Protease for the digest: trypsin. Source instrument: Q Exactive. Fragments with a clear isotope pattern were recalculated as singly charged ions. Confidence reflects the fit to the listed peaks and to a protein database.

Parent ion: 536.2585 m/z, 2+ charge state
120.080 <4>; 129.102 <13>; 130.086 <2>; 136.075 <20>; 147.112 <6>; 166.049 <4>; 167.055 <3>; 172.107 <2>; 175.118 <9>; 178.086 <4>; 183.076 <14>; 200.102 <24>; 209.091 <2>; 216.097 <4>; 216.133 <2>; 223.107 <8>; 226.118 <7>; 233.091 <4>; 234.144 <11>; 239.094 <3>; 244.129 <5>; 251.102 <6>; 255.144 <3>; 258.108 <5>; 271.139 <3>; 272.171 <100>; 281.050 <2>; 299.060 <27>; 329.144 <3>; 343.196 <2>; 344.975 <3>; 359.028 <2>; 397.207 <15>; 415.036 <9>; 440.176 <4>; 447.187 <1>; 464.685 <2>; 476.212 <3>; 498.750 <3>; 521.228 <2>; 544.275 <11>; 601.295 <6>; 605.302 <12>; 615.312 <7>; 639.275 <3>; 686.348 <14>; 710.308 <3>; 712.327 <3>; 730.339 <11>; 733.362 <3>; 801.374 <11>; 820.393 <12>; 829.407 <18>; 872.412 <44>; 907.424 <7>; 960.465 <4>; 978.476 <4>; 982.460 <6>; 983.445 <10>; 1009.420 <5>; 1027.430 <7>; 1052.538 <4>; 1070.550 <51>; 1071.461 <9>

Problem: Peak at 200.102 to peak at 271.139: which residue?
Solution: Gap 71.037: alanine (A), residue mass 71.037.

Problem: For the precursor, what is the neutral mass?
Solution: Taking the proton mass 1.00728 off the m/z and then multiplying by 2 gives 1070.502 Da.

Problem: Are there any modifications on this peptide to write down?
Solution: The answer is no.

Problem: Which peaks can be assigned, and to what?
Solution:
y(1)	147.112
y(2)	234.144
y(3)	397.207
y(4)	544.275
y(5)	615.312
y(6)	686.348
y(7)	801.374
y(8)	872.412
b(2)	200.102
b(3)	271.139
y(1)-H2O	129.102
y(1)-NH3	130.086
y(2)-H2O	216.133
y(9)-H2O	982.460
y(9)-NH3	983.445
b(2)-NH3	183.076
b(5)-NH3	440.176
a(2)	172.107
internal ADA	258.108
internal ADAA	329.144
imm(F)	120.080
imm(Y)	136.075

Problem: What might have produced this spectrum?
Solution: AQADAAFYSK (firm, 99%)

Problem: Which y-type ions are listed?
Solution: y1, y2, y3, y4, y5, y6, y7 and y8.

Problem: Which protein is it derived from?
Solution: Flotillin-like protein 1 (FLOT1, Q501E6), residues 340 to 349; number of other genes with the same peptide: 1.